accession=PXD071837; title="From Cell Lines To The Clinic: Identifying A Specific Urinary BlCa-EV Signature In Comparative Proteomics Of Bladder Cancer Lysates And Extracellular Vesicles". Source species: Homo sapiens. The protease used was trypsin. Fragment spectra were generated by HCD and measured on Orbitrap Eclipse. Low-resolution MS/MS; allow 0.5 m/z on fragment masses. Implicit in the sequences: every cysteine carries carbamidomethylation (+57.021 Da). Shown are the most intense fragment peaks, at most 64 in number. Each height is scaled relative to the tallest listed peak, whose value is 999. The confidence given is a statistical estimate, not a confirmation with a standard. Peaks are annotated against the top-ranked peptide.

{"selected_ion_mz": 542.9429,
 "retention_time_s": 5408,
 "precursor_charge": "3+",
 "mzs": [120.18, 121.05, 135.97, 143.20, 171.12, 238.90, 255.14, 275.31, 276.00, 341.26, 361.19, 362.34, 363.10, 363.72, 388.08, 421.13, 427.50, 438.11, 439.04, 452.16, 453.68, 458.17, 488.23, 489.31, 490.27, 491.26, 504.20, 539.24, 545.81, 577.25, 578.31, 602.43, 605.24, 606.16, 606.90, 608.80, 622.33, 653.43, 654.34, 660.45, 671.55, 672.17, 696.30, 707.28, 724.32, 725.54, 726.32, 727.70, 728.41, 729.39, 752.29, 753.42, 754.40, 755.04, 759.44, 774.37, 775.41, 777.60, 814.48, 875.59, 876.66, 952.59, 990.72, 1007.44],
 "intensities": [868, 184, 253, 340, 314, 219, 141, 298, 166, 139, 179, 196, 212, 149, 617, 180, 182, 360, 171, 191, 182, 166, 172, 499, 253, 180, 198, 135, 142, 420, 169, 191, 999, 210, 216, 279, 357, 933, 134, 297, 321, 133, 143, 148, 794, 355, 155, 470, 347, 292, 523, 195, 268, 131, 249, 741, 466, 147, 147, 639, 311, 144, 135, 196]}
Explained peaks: 774.37 y6; 452.16 y7^2+ +Q; 671.55 y11^2+; 727.70 y12^2+ +I; 363.10 b7^2+; 427.50 b8^2+ +Q; 120.18 F immonium; 775.41 y6 M+1
Peptide call: DGIPKVDQFHLDDK (45%); else another sequence or form (55%)
Measured neutral mass: 1625.807 Da